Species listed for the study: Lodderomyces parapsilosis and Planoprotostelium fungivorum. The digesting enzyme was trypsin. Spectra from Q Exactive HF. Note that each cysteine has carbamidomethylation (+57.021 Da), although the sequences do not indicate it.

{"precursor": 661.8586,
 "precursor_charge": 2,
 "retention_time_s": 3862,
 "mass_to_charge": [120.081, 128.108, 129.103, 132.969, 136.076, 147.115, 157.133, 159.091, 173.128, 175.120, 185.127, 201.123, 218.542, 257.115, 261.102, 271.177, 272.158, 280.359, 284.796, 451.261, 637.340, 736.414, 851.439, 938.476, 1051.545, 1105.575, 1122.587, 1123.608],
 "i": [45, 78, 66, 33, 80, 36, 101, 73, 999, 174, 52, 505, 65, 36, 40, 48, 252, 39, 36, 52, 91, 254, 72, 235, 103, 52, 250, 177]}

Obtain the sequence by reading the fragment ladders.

Given a precursor m/z of 661.8586 and a charge of 2+, the neutral mass equals 1321.703 Da.

The y ladder begins at 19.018 (water plus a proton) and is read from the C-terminus:
y1 175.120: +156.102 = R
y3 451.261: +276.141 = a gap, perhaps L/I + Y
y4 637.340: +186.079 = W
y5 736.414: +99.074 = V
y6 851.439: +115.025 = D
y7 938.476: +87.037 = S
y8 1051.545: +113.069 = L/I
y9 1122.587: +71.042 = A
Last y -> MH+ (whole peptide): 200.12 = a gap, perhaps L/I + S, or T + V

b series read N-terminus first; origin at a proton (1.007):
b2 201.123: +200.116 = a gap, perhaps L/I + S, or T + V
b3 272.158: +71.035 = A

The steps fix [200.116]ALSDVW[276.141]R, where a mass stands for residues that they leave open. Read L as L or I.

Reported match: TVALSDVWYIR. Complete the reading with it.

Gap 200.116 -> TV (200.116)
Gap 276.141 -> YI (276.147)
Calculated mass 1321.703 Da; observed 1321.703 Da.

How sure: 99%
Assigned peaks:
173.128,a2
201.123,b2
736.414,y5
272.158,b3
1122.587,y9
938.476,y7
175.120,y1
1051.545,y8
157.133,int(AL-CO)
637.340,y4
136.076,imm. Y
159.091,imm. W
851.439,y6
185.127,int(AL)
1105.575,y9-NH3
451.261,y3
271.177,y2-NH3